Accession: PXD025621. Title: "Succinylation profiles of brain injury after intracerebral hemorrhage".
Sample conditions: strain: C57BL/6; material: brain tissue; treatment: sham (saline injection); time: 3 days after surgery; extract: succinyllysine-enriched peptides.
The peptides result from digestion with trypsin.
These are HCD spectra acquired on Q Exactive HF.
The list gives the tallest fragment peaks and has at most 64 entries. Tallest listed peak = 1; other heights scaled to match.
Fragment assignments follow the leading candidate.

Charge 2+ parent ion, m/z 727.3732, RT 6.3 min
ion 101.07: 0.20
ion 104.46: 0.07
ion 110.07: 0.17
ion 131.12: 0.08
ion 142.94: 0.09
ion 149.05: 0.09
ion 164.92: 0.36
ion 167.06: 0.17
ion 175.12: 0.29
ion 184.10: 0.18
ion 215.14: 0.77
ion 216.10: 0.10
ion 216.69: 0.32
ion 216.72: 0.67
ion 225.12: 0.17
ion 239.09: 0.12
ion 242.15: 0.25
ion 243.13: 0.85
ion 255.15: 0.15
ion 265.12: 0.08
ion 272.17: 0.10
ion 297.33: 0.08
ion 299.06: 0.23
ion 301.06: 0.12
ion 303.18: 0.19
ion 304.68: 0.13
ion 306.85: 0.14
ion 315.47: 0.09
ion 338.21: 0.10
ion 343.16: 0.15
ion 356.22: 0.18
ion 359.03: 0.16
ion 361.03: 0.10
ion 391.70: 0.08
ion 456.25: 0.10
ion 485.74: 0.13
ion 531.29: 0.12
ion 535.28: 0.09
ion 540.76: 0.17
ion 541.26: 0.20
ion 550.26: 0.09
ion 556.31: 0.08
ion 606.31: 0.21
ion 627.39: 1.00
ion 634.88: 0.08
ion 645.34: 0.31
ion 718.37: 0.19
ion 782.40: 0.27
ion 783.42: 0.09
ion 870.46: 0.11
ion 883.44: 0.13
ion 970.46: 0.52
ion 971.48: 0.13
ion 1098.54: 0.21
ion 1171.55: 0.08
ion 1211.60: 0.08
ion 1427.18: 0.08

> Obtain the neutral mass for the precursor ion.
The neutral mass is 1452.732 Da, from (m/z − 1.00728) × 2.

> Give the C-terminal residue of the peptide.
Arginine, R.

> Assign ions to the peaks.
  175.12 y_1+
  303.18 y_2+
  531.29 y_3+
  645.34 y_4+
  782.40 y_5+
  391.70 y_5++
  883.44 y_6+
  970.46 y_7+
  485.74 y_7++
  1098.54 y_8+
  1211.60 y_9+
  606.31 y_9++
  243.13 b_2+
  356.22 b_3+
  540.76 y_8-H2O++
  541.26 y_8-NH3++
  225.12 b_2-H2O+
  338.21 b_3-H2O+
  215.14 a_2+
  718.37 prec-H2O++
  216.10 int QS
  242.15 int LQ
  343.16 int NK(succ)
  101.07 immonium Q
  110.07 immonium H

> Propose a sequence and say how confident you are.
ELLQSTHNK(succ)QR
Estimated probability: 99%

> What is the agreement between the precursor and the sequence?
Theoretical m/z 727.3733; mass error -0.2 ppm.

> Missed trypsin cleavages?
None were missed.